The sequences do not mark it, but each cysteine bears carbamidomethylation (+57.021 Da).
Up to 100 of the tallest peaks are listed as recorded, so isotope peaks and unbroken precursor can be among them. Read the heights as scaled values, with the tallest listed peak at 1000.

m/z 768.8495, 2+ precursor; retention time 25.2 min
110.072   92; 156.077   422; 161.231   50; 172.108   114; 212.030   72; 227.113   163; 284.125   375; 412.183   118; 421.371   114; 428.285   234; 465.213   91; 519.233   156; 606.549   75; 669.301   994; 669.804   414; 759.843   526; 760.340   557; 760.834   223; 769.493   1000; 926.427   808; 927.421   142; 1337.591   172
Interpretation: QAPADQPQAHEHAH
Confidence: 90%
Alternatives: none close
Mods: none | Formula: C64H93N23O22 | Calculated monoisotopic mass: 1535.6866 Da | Share of listed intensity explained: 72% | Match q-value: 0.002
Peaks accounted for:
mz,ion
156.08,y1
227.11,y2
926.43,y8
1337.59,y12
669.30,y12(2+)
519.23,y9-NH3(2+)
465.21,b5-H2O
172.11,a2
759.84,p-H2O(2+)
760.34,p-NH3(2+)
284.13,internal PAD
412.18,internal PADQ
110.07,imm. H
669.80,y12(2+)+i

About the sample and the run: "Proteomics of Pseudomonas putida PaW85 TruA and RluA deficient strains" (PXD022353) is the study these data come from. Sampled organism(s): Pseudomonas putida KT2440. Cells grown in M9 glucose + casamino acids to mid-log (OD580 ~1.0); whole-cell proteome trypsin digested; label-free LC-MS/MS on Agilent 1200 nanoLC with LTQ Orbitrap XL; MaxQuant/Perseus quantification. Conditions of this sample: strain: PaW85 (KT2440 isogenic); material: whole cells; genotype: truA deletion; medium: M9 glucose + casamino acids; time: mid-log phase. Proteins were cut into peptides with trypsin. The measurements were made on LTQ Orbitrap XL.